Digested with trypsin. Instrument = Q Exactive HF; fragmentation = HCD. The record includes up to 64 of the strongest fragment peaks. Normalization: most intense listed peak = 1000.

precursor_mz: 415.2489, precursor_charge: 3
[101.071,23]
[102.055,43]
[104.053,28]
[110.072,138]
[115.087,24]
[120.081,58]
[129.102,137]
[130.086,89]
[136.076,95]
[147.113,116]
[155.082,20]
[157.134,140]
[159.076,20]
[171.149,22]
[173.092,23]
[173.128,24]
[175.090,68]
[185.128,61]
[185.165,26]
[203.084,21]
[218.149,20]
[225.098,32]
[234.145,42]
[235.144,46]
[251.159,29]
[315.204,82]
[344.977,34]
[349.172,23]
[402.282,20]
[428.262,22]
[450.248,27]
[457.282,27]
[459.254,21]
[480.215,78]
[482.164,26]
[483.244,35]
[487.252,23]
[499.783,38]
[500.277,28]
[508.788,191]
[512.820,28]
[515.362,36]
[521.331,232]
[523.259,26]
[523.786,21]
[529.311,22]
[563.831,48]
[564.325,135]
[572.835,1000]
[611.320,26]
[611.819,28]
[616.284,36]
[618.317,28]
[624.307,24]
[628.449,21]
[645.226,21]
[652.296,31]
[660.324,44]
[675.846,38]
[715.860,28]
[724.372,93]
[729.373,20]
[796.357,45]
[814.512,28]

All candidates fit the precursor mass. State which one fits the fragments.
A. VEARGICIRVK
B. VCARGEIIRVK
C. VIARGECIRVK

Candidate B, VCARGEIIRVK.

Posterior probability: 99%
Explained peaks:
- immonium E, 102.06
- y1-18, 129.10
- y1-17, 130.09
- y1, 147.11
- a2, 175.09
- b2, 203.08
- y3, 402.28
- b5, 487.25
- b9(2+), 499.78
- y9-17(2+), 512.82
- y4, 515.36
- y9(2+), 521.33
- y10-18(2+), 563.83
- y10-17(2+), 564.33
- y10(2+), 572.84
- b6, 616.28
- y5, 628.45
- b7, 729.37
- y7, 814.51